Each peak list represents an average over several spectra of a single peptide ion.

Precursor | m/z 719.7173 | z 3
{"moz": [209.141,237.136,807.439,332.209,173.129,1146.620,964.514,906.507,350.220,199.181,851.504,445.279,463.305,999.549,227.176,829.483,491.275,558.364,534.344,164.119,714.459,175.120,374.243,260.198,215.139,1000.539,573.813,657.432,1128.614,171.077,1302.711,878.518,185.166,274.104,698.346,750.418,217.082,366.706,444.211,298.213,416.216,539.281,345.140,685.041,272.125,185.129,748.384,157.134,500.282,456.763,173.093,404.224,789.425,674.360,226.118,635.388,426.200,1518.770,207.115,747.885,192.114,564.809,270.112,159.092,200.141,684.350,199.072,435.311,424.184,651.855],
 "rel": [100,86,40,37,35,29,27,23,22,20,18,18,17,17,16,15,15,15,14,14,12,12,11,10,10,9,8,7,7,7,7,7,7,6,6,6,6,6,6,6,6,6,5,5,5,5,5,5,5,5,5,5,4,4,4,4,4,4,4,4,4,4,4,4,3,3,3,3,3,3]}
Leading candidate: HVLIATDGVFSMDGVIANLKG (confidence 90%)
PTMs: none | Matched intensity: 54% | Bonds covered: 9 of 20 | Protein's organism: Escherichia coli | Order not fixed by the main ion series: H1-V2, F10-G14, V15-G21
Peaks accounted for:
  714.459 y7
  237.136 b2
  350.220 b3
  463.305 b4
  534.344 b5
  635.388 b6
  750.418 b7
  807.439 b8
  404.224 b8(2+)
  906.507 b9
  332.209 b3-H2O
  366.706 b7-H2O(2+)
  789.425 b8-H2O
  209.141 a2
  435.311 a4
  878.518 a9
  157.134 internal IA-CO
  173.093 internal AT
  185.129 internal IA
  199.072 internal TD-H2O
  199.181 internal LI-CO
  217.082 internal TD
  227.176 internal LI
  272.125 internal DGV
  274.104 internal TDG
  298.213 internal LIA
  345.140 internal ATDG

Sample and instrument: The sample derives from Escherichia coli. Fragmentation type: HCD.